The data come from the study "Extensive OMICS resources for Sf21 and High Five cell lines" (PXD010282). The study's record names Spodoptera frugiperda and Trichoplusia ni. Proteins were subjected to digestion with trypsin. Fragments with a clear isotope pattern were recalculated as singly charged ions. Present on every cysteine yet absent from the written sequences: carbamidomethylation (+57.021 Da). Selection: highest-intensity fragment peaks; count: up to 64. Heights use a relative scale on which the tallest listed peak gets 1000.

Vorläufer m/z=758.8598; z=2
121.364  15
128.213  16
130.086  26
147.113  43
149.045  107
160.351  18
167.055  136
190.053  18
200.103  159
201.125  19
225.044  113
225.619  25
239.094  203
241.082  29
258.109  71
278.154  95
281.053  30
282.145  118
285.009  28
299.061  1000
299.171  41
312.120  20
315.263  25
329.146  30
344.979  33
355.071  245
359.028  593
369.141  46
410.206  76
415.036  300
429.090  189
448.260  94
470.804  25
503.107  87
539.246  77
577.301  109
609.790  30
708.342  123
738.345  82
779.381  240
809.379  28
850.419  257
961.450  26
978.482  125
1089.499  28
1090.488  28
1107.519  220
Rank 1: [-17.0265]-QVAQEQAAMEGLMK
Estimated probability: 99%
Modifications: cyclisation to pyroglutamate on the N-terminus | Molecular formula: C63H105N17O22S2 | Theoretical neutral mass: 1515.7062 Da | Precursor error: -0.7 ppm | Cleavages seen: 10 of 13 | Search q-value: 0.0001 | Neutral mass: 1515.705 Da | Order taken from the database: Q1-A3, G11-L12
Ion assignments: 147.113: y1, 278.154: y2, 448.260: y4, 577.301: y5, 708.342: y6, 779.381: y7, 850.419: y8, 978.482: y9, 1107.519: y10, 282.145: b3, 410.206: b4, 539.246: b5, 738.345: b7, 809.379: b8, 130.086: y1-17, 961.450: y9-17, 1089.499: y10-18, 1090.488: y10-17, 299.171: internal-VAQ, 329.146: internal-AQE